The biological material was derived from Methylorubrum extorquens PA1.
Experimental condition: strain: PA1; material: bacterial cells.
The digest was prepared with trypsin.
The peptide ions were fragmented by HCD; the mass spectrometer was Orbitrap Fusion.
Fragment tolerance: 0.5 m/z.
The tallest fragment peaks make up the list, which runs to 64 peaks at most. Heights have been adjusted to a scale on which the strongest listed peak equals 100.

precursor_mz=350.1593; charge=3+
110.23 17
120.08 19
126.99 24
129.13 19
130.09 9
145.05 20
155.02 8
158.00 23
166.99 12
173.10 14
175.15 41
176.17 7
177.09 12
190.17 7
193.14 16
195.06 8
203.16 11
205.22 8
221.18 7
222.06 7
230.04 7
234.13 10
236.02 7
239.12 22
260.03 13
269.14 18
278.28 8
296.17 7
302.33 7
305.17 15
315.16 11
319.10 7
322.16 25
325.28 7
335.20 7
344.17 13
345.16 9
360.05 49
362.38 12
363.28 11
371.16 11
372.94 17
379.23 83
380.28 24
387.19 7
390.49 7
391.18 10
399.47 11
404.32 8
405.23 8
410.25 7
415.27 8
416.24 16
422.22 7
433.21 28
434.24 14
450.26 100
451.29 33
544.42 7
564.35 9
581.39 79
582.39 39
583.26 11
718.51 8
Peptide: DGGTHMAGFR (0.99)
Modified residues: none
Theoretical neutral mass: 1047.4556 Da
Mass error: +0.4 ppm
Explained intensity: 56%
Cleavages seen: 8 of 9
From protein: DNA gyrase subunit B (gyrB, A0A2N9ARK0)
Residues: 289-298
Taxon: Methylorubrum extorquens
Neutral mass: 1047.456 Da
Annotation:
m/z 175.15: y1
m/z 322.16: y2
m/z 379.23: y3
m/z 190.17: y3^2
m/z 450.26: y4
m/z 581.39: y5
m/z 718.51: y6
m/z 360.05: y6^2
m/z 410.25: y7^2
m/z 173.10: b2
m/z 230.04: b3
m/z 305.17: y2-NH3
m/z 433.21: y4-NH3
m/z 155.02: b2-H2O
m/z 145.05: a2
m/z 110.23: imm. H
m/z 120.08: imm. F
m/z 380.28: y3+i
m/z 451.29: y4+i
m/z 582.39: y5+i